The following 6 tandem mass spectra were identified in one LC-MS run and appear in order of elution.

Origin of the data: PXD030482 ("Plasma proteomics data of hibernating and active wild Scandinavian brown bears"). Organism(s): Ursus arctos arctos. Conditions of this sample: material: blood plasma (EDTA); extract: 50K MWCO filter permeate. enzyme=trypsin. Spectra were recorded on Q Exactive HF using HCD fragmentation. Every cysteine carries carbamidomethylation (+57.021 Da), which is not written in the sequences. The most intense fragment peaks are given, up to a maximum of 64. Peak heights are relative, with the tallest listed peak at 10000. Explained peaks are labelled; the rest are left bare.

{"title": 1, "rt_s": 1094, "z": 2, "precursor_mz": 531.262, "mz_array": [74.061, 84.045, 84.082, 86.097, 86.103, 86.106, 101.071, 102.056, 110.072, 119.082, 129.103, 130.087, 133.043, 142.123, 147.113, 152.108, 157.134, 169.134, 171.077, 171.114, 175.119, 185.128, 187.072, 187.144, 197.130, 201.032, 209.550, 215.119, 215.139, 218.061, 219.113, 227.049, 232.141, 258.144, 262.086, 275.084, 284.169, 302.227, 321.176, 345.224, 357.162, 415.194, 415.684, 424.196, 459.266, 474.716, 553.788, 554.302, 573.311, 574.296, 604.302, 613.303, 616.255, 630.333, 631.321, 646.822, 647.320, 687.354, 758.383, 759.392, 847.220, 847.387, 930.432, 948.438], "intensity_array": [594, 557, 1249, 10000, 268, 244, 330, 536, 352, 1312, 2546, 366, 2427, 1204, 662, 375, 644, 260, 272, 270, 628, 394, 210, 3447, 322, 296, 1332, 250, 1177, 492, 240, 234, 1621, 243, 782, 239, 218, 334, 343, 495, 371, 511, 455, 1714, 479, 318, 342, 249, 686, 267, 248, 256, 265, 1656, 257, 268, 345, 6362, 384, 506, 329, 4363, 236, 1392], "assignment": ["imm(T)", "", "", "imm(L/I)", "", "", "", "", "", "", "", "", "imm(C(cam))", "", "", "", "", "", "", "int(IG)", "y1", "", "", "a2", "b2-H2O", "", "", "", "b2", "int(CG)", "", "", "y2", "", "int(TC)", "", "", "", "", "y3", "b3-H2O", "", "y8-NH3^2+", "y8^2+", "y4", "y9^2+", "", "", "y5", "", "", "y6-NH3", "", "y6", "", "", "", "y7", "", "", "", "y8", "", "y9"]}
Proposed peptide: ITCGGNNIGR, 99%
Matched intensity: 67%

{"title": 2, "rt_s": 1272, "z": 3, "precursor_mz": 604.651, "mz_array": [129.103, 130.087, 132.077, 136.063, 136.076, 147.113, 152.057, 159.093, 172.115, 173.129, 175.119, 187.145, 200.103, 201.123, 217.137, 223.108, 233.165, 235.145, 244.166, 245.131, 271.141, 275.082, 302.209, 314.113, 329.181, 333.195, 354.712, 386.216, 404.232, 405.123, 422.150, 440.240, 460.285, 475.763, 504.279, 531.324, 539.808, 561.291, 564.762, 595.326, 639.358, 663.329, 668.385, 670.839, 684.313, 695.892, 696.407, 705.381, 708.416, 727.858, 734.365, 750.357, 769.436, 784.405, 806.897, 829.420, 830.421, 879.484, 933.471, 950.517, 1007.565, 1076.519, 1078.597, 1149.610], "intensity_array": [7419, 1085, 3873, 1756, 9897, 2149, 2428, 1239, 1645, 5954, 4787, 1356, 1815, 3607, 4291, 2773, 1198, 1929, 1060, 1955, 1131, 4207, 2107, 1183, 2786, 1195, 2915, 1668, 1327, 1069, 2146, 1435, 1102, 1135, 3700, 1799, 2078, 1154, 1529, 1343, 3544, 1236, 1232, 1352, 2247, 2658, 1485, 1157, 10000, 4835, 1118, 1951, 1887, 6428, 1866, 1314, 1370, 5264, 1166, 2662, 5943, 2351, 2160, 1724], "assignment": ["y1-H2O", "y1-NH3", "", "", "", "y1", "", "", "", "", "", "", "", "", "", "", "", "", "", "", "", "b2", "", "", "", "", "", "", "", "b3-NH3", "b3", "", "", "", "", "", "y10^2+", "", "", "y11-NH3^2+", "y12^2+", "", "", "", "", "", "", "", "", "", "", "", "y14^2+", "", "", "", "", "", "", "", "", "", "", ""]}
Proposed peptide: NCFLAQAPNHAVVSRK, 90%
Matched intensity: 16%

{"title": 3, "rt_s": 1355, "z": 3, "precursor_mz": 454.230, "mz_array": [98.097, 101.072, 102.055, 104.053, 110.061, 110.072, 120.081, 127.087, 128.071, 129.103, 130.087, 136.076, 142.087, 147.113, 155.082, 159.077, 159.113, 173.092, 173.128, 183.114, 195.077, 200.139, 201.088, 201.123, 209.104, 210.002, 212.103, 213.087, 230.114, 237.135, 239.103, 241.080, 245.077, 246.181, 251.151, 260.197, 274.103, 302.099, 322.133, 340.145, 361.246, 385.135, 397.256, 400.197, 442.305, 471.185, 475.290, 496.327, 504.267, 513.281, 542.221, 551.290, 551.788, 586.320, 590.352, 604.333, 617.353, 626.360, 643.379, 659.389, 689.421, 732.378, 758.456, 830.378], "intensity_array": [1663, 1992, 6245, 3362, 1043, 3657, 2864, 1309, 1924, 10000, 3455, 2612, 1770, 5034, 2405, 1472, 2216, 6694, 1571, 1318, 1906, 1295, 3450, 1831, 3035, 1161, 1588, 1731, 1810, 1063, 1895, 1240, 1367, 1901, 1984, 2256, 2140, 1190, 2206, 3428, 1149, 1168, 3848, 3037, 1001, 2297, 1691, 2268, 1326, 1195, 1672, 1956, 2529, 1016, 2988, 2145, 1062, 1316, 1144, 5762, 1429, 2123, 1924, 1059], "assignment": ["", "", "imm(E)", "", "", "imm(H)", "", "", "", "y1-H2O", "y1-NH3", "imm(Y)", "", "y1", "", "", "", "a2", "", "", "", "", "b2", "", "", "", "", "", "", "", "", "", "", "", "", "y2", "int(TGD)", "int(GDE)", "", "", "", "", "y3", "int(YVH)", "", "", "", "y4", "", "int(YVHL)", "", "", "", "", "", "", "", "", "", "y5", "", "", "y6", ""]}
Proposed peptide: AETGDEVYVHLK, 99%
Matched intensity: 44%
Probable co-eluting peptide: HAMMAQVTQTLK [z=3] - b2 209.104, b3 340.145, y3 361.246, b4 471.185, b5 542.221, y5 590.352, y6 689.421

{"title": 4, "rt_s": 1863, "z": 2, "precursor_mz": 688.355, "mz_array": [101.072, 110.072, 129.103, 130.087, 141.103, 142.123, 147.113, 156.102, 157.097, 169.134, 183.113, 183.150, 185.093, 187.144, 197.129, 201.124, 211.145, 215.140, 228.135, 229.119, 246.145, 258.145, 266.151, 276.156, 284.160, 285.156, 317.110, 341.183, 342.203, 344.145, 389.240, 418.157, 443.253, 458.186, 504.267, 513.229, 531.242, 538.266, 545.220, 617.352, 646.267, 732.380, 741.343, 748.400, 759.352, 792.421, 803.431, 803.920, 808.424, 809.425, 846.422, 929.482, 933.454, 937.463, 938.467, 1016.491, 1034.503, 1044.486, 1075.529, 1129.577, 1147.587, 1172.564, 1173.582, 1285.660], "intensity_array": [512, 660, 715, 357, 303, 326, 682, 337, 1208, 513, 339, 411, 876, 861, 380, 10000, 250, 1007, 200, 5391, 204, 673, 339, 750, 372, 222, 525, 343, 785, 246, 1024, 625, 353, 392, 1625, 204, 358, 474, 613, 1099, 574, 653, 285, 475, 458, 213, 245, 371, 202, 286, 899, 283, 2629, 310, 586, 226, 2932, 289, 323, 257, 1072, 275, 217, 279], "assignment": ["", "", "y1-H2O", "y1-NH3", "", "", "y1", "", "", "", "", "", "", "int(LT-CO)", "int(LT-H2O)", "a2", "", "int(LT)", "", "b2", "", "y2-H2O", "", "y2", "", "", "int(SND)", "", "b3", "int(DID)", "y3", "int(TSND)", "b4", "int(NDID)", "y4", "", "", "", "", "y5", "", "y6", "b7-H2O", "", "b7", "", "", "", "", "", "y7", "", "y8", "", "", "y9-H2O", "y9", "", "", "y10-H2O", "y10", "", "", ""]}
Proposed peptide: DILTSNDIDIEK, 99%
Matched intensity: 73%

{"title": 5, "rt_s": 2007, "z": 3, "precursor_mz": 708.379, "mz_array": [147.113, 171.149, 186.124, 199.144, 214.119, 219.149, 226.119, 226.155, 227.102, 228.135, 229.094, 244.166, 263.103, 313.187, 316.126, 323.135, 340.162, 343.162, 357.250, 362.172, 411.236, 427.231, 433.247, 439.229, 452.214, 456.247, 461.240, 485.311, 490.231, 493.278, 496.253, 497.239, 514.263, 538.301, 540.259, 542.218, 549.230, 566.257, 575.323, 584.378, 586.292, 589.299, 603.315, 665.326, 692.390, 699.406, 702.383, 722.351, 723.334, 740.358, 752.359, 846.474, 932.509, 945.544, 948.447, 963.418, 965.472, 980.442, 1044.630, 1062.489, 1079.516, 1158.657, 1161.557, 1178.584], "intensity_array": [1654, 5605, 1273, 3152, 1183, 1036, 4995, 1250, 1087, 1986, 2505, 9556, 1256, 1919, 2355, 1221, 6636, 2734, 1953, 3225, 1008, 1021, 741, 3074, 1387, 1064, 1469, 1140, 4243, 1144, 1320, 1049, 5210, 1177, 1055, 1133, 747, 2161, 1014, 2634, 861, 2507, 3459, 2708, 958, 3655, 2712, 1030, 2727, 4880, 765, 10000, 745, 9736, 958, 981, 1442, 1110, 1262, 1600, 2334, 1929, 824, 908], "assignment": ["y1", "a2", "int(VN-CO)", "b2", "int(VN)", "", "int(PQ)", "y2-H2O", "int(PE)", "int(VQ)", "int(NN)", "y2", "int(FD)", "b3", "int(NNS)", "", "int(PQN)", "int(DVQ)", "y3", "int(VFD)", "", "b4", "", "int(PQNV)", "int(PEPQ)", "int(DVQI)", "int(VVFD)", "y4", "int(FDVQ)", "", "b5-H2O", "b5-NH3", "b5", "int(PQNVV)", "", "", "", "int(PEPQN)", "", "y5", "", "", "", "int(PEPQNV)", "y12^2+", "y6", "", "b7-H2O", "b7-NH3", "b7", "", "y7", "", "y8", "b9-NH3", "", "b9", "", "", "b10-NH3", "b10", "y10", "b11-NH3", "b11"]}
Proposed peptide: VVNNSPEPQNVVFDVQIPK, 99%
Matched intensity: 84%

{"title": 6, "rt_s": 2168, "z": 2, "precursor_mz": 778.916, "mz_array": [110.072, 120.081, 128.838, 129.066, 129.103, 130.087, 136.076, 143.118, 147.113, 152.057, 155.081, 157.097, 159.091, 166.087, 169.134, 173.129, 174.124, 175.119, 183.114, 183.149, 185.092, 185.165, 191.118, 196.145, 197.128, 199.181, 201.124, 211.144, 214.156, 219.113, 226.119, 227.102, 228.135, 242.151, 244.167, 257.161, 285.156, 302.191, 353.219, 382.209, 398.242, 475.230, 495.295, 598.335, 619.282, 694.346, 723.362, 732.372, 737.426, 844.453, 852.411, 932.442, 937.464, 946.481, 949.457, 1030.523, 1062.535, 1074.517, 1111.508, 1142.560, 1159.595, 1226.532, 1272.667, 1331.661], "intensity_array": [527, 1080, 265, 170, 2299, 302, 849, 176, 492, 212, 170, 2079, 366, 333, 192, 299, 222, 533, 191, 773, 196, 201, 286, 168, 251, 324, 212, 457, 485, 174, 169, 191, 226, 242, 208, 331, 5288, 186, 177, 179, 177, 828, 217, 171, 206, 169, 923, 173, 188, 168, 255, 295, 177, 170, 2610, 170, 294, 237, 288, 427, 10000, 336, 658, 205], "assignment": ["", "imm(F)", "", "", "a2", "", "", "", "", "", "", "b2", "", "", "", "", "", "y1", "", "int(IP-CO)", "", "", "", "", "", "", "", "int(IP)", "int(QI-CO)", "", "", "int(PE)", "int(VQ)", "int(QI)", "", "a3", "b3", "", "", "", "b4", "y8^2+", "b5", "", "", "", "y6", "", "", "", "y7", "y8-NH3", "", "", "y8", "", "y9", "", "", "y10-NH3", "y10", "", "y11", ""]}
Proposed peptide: GVQIPLPEGMNFVR, 99%
Matched intensity: 75%